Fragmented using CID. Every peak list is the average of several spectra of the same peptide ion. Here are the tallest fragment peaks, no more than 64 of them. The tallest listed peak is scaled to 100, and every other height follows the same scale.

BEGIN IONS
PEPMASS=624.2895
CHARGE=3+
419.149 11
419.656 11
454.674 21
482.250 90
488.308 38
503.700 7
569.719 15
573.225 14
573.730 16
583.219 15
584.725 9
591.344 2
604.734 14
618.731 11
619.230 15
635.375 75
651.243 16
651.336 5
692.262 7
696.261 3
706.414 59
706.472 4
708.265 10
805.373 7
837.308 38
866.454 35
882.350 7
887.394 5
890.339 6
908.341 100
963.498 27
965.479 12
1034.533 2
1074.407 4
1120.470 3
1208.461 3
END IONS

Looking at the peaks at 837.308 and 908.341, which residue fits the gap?
Peak-to-peak difference 71.033; matches alanine (A), residue mass 71.037.

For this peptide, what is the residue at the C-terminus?
Arginine (R)

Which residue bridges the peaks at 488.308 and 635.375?
Gap 147.067: phenylalanine (F), residue mass 147.068.

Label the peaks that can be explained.
* 419.149 = b7++
* 419.656 = b7++ 13C
* 454.674 = b8++
* 482.250 = y8++
* 488.308 = y4
* 583.219 = b10++
* 618.731 = b11++
* 619.230 = b11++ 13C
* 635.375 = y5
* 651.243 = b5
* 692.262 = b12++
* 706.414 = y6
* 708.265 = b6
* 837.308 = b7
* 866.454 = y7
* 887.394 = y15++
* 890.339 = b8-H2O
* 908.341 = b8
* 963.498 = y8
* 1034.533 = y9

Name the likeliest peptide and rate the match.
{"PDDHWGEAPC[Carbamidomethyl]AFVTLR": 0.99}

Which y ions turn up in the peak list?
y4, y5, y6, y7, y8, y9 and y15.

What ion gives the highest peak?
The identity of the m/z 908.341 peak is b8: the first 8 residues (PDDHWGEA), charge 1+.

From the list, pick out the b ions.
b5, b6, b7, b8, b10, b11 and b12.

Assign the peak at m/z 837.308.
m/z 837.308 is identified as b7, representing the first 7 residues (PDDHWGE), charge 1+.